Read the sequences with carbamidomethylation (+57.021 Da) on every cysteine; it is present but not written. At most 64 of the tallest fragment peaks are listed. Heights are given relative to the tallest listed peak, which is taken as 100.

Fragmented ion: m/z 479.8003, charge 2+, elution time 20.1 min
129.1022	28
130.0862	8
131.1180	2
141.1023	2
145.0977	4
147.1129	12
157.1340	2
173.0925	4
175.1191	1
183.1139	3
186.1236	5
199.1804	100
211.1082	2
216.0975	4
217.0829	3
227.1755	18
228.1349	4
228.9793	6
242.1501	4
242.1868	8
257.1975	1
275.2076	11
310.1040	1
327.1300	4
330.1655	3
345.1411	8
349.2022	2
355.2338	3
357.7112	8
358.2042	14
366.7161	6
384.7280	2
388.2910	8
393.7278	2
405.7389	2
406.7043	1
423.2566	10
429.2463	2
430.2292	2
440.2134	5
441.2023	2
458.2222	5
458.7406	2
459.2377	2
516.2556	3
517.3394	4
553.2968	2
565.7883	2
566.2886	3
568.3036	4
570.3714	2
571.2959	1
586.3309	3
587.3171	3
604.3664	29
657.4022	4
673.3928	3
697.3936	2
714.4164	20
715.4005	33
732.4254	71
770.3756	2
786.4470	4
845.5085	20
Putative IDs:
#1 LIQSELKK - 99%
Mods: none
Chemical formula: C43H79N11O13
Observed mass: 957.586 Da
Order taken from the database: none
Fragment assignments:
129.1022 → y1-18
130.0862 → y1-17
147.1129 → y1
199.1804 → a2
216.0975 → QS internal
217.0829 → SE internal
227.1755 → b2
242.1501 → IQ internal
242.1868 → LK internal
257.1975 → y2-18
275.2076 → y2
327.1300 → QSE-18 internal
330.1655 → SEL internal
345.1411 → QSE internal
355.2338 → b3
357.7112 → y6-18^2
358.2042 → y6-17^2
366.7161 → y6^2
388.2910 → y3
423.2566 → y7^2
458.2222 → IQSE internal
517.3394 → y4
553.2968 → b5-18
604.3664 → y5
714.4164 → y6-18
715.4005 → y6-17
732.4254 → y6
845.5085 → y7

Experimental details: Sample details: organism: Metallosphaera javensis; material: whole cells; treatment: none (host monoculture). The peptides result from digestion with trypsin. The mass spectrometer used was Orbitrap Exploris 480, with HCD as the fragmentation method.